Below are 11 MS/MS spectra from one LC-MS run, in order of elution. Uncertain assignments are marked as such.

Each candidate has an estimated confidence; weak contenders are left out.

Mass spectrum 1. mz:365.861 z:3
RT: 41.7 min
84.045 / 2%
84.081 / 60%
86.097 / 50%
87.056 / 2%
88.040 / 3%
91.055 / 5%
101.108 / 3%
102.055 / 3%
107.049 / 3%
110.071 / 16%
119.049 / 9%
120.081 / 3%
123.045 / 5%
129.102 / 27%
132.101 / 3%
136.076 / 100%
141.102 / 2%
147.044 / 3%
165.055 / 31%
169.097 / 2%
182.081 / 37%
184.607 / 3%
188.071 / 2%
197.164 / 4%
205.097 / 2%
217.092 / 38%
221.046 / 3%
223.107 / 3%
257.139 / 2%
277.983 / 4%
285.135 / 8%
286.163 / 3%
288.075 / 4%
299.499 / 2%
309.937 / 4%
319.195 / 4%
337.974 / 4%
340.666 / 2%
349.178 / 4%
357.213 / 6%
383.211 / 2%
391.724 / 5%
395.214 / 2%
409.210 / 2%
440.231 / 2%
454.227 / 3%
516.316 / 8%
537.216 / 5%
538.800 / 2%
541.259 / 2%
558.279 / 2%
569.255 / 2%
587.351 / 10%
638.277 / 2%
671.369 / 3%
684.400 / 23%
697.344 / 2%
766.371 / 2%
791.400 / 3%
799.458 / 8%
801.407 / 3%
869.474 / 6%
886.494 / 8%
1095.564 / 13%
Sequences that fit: unassigned
Precursor neutral mass: 1094.561 Da

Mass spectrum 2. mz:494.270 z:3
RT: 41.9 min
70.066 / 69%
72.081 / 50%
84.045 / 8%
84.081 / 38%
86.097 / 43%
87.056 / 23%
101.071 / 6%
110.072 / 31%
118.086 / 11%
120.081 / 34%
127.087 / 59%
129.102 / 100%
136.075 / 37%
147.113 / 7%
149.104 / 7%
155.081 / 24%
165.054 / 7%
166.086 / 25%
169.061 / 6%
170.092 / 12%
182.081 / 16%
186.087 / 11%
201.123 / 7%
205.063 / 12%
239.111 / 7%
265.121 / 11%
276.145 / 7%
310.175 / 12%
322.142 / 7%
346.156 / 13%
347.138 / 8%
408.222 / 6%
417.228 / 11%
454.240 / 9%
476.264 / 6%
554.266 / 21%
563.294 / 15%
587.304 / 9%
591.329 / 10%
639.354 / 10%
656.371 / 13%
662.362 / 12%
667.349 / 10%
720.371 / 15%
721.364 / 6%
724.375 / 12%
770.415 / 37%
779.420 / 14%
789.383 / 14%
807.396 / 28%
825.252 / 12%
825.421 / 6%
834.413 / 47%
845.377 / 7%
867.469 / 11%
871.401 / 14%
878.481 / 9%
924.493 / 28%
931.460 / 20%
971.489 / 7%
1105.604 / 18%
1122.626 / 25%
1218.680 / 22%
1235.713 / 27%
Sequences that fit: none found
Precursor neutral mass: 1479.788 Da
Several fragments fit a peptide of similar m/z: GPNERIGM(+15.99)V (2+), giving 118.086 = y1; 155.081 = b2; 265.121 = y2; 322.142 = y3; 554.266 = b5; 591.329 = y5; 667.349 = b6; 720.371 = y6; 724.375 = b7; 834.413 = y7; 931.460 = y8

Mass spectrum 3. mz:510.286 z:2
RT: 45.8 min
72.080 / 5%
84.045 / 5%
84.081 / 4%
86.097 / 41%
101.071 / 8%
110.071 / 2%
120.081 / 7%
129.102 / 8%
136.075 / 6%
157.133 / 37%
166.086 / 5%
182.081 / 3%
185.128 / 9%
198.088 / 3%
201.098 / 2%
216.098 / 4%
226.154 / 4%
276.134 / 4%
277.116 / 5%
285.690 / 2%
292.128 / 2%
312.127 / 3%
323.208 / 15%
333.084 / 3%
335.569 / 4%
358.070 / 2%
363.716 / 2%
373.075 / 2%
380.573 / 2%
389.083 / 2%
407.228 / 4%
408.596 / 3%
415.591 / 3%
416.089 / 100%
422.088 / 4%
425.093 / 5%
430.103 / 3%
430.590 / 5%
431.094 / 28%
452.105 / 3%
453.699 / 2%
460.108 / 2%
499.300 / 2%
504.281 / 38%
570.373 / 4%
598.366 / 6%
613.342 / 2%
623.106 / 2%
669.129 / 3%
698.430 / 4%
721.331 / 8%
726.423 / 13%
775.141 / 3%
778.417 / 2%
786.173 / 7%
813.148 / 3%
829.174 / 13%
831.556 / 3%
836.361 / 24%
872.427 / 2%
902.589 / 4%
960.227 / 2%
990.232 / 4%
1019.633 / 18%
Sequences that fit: unassigned
Precursor neutral mass: 1018.557 Da

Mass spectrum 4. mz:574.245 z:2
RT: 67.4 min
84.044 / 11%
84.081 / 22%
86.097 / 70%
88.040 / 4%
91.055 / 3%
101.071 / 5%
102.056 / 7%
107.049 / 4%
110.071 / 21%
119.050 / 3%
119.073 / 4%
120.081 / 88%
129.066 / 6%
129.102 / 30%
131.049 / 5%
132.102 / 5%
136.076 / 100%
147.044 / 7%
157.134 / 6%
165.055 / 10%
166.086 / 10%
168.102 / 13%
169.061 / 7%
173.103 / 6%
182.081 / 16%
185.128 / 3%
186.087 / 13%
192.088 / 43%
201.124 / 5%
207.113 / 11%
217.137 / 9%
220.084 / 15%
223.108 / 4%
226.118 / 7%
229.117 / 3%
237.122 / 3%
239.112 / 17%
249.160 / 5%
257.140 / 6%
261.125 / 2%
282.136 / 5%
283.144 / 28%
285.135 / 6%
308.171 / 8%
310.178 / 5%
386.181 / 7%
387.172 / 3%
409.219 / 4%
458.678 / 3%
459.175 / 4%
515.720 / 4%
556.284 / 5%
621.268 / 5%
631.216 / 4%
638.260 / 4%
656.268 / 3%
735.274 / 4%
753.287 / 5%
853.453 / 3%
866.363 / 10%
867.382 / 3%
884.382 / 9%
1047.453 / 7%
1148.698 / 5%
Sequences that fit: unknown
Precursor neutral mass: 1146.475 Da

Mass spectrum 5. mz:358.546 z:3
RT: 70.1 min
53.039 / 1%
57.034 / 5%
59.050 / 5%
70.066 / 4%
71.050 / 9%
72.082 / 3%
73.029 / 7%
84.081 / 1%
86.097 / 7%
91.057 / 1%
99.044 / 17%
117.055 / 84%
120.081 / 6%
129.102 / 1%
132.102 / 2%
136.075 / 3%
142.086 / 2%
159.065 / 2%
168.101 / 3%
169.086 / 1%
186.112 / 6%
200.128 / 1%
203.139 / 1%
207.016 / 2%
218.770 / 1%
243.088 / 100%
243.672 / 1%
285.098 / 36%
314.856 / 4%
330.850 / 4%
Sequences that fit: no confident match
Precursor neutral mass: 1072.616 Da

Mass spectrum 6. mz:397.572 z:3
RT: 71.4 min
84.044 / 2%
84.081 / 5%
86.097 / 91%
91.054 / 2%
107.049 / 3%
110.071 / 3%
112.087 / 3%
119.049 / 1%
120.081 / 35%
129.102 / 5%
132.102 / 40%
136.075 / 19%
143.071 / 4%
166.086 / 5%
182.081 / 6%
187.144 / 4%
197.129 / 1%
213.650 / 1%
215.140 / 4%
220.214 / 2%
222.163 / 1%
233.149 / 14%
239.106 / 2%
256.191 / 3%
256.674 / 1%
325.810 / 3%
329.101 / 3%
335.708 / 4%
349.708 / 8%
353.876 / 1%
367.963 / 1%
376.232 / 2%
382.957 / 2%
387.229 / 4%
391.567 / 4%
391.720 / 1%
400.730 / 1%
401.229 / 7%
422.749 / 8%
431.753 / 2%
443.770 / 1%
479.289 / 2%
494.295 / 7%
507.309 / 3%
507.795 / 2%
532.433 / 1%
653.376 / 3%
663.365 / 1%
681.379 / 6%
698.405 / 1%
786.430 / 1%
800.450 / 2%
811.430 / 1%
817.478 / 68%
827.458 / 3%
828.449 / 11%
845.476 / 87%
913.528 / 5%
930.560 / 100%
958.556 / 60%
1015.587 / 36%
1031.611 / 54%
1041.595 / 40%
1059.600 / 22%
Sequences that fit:
1. RLRNGTFLTL	95%
Precursor neutral mass: 1189.694 Da
Peaks accounted for: 132.102 = y1; 233.149 = y2; 213.650 = b3++; 698.405 = b6; 349.708 = b6++; 845.476 = b7; 958.556 = b8; 1059.600 = b9; 215.140 = y2-H2O; 681.379 = b6-NH3; 827.458 = b7-H2O; 828.449 = b7-NH3; 1041.595 = b9-H2O; 817.478 = a7; 930.560 = a8; 1031.611 = a9; 391.567 = precursor-H2O+++; 86.097 = imm(L/I); 112.087 = imm(R-NH3); 120.081 = imm(F)

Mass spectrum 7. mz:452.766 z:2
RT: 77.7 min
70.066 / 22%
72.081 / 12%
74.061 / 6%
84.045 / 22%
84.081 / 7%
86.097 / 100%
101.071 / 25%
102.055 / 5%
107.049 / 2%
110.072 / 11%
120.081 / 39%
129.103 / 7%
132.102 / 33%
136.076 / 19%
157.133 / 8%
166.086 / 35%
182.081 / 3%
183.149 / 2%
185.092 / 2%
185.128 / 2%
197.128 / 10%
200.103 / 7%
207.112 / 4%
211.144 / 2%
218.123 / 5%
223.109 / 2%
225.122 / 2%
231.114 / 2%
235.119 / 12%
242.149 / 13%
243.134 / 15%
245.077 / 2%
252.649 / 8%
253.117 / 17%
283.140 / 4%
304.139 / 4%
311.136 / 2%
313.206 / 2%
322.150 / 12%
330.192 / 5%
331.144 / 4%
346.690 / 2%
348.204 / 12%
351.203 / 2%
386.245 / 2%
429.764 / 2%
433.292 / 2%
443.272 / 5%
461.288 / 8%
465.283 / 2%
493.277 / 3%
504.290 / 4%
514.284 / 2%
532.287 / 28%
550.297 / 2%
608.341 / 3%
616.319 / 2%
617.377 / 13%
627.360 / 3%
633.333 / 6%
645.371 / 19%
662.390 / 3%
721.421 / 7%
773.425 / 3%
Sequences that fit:
1. SPHPLLQL	90%
Precursor neutral mass: 903.517 Da
Peaks accounted for: 132.102 = y1; 185.092 = b2; 322.150 = b3; 532.287 = b5; 645.371 = b6; 773.425 = b7; 242.149 = y2-H2O; 243.134 = y2-NH3; 304.139 = b3-H2O; 627.360 = b6-H2O; 504.290 = a5; 617.377 = a6; 183.149 = int. PL-CO; 211.144 = int. PL; 235.119 = int. PH; 348.204 = int. HPL; 461.288 = int. HPLL; 70.066 = imm(P); 84.045 = imm(Q-NH3); 86.097 = imm(L/I); 101.071 = imm(Q); 110.072 = imm(H)

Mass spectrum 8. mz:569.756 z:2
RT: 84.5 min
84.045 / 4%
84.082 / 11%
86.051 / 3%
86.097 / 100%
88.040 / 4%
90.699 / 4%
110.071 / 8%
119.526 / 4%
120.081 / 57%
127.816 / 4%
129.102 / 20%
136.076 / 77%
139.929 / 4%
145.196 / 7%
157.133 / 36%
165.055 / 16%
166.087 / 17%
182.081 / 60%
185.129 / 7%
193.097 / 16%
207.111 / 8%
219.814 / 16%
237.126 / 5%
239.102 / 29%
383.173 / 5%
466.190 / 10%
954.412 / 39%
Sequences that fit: not identified
Precursor neutral mass: 1137.497 Da

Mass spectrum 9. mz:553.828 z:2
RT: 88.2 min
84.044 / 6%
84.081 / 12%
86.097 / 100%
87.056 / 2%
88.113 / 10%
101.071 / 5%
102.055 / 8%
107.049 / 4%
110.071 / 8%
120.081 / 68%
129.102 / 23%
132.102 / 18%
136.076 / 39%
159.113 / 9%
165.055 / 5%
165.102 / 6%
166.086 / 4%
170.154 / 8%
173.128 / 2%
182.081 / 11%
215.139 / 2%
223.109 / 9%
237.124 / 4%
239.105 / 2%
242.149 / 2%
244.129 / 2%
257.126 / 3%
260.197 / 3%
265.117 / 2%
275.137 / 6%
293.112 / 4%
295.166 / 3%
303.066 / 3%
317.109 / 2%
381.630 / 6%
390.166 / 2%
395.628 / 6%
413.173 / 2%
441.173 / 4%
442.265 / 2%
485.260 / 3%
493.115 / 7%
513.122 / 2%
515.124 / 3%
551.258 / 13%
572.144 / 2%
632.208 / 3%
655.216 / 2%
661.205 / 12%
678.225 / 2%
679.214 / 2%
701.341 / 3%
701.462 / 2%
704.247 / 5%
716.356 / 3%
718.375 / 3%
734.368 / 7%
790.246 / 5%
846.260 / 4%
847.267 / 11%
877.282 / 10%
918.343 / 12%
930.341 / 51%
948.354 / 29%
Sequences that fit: no reliable match
Precursor neutral mass: 1105.641 Da

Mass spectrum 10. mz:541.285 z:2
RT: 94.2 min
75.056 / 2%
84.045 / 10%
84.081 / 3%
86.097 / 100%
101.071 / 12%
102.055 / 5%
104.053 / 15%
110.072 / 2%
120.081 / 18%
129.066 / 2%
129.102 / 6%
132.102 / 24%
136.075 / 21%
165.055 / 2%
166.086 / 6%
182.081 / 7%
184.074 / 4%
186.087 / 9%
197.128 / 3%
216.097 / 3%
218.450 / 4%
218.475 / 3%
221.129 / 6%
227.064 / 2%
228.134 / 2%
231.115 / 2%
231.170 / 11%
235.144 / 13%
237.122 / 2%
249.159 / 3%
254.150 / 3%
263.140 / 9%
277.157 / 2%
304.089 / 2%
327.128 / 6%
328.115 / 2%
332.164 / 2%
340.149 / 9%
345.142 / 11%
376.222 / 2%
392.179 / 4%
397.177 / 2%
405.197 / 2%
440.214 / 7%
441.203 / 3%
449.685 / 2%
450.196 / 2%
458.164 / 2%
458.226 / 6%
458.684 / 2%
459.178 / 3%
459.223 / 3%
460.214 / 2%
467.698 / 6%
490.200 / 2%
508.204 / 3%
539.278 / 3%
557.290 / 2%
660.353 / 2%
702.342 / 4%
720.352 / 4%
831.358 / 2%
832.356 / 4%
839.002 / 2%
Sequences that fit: not identified
Precursor neutral mass: 1080.555 Da

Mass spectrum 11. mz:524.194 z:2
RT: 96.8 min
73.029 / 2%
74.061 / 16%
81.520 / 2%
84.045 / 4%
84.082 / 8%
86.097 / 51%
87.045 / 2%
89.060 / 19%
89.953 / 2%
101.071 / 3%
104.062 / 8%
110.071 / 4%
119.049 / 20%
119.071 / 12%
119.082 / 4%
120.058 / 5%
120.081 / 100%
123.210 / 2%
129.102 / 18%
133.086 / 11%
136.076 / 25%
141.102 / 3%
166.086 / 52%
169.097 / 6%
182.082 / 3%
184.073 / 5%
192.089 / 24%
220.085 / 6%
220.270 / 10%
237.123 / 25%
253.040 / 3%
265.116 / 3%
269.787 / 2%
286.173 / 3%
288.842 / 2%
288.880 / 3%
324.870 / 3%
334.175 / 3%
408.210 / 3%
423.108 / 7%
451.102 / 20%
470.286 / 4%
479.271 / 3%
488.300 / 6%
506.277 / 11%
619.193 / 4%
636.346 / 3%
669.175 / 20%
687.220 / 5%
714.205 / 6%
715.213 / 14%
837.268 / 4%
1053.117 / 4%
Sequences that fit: unknown
Precursor neutral mass: 1046.373 Da

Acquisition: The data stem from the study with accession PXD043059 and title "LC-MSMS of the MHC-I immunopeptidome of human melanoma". Sample origin: Homo sapiens. The peptides were measured without protease digestion. Instrument | orbitrap.